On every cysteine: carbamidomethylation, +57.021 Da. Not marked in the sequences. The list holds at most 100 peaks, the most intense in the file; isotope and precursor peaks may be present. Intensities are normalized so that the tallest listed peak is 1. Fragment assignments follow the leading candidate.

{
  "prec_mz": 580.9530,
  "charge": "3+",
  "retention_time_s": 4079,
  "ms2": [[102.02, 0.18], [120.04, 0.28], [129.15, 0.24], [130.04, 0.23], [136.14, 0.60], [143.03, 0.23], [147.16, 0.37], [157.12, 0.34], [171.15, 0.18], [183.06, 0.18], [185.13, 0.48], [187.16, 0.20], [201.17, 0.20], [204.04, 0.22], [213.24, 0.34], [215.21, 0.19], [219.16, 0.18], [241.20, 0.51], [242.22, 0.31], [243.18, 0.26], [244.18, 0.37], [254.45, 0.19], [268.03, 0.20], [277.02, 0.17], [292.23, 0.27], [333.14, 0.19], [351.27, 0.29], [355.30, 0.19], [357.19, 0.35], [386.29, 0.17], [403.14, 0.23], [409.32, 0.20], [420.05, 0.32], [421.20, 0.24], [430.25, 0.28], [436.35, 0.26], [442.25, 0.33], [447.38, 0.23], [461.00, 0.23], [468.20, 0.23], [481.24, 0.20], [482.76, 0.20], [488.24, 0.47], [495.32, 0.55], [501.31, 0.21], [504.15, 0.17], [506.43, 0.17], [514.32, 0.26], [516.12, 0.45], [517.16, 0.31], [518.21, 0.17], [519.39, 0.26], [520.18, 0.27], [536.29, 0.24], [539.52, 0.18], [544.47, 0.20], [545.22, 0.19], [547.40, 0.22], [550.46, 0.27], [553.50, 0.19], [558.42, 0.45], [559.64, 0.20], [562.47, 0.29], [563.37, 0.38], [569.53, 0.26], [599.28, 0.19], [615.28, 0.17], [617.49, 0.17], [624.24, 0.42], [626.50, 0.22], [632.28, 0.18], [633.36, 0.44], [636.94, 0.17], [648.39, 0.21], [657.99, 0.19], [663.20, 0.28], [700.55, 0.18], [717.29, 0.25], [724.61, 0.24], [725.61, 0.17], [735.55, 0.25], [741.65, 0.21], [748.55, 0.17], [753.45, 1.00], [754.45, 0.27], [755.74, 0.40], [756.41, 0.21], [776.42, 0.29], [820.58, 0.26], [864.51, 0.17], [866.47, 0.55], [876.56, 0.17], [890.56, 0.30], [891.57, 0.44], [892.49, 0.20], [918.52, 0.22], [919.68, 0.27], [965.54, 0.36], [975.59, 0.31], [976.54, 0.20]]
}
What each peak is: F immonium at 120.04; y1-H2O at 129.15; Y immonium at 136.14; y1 at 147.16; y2-NH3 at 187.16; b3 at 244.18; y3 at 351.27; b4 at 357.19; b5-NH3 at 468.20; y5 at 495.32; y10^2 at 547.40; y6 at 624.24; b6 at 648.39; y7 at 753.45; y7+i at 754.45; b7 at 776.42; y8 at 866.47; y9 at 965.54
Candidate: GGELQYQVIEEGSFGK 0.99
Molecular formula: C77H117N19O27
Mass error: +0.3 ppm
Cleavages seen: 10 of 15
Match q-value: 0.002
Protein match: Protein kinase (TGME49_231070, S8F667)
Residues: 712-727
Neutral mass: 1739.837 Da
Residues whose order the peaks leave open: G1-E3, Q5-Y6, G12-S13, F14-G15

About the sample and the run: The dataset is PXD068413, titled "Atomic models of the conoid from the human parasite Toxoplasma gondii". Sample source (organism): Toxoplasma gondii. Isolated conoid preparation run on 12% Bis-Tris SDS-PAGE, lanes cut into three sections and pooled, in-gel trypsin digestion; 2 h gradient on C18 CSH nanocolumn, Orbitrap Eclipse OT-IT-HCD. Cleaved with trypsin. Recorded on Orbitrap Eclipse. Low-resolution MS/MS; allow 0.5 m/z on fragment masses.